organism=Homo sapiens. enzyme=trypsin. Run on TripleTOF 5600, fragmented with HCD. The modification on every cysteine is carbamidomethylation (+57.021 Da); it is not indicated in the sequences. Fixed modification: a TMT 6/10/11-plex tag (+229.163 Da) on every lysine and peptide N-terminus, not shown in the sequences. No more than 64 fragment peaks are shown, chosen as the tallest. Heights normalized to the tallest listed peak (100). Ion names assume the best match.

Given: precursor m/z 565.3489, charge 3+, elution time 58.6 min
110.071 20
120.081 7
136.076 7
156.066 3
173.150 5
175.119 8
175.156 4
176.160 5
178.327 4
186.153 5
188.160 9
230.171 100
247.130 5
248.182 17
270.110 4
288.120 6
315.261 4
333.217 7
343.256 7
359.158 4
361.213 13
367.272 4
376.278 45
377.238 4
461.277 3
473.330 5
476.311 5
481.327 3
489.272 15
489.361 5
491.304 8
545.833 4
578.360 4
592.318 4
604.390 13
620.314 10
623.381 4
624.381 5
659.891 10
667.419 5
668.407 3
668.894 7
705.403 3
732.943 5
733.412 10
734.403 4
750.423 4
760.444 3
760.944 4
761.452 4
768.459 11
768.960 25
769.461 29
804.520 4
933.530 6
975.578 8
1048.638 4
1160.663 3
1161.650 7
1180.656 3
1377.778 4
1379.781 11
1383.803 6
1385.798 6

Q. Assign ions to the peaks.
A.
mz,ion
376.278,y1 +K
491.304,y2 +D
604.390,y3 +L
481.327,y4^2+ +K
667.419,y7^2+ +QML
361.213,b1 +M
489.272,b2 +Q
620.314,b3 +M
545.833,b5^2+ +LK
659.891,b7^2+ +LD
333.217,a1
461.277,a2
592.318,a3
230.171,whole tag

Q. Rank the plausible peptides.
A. MQMLKLDK - 0.99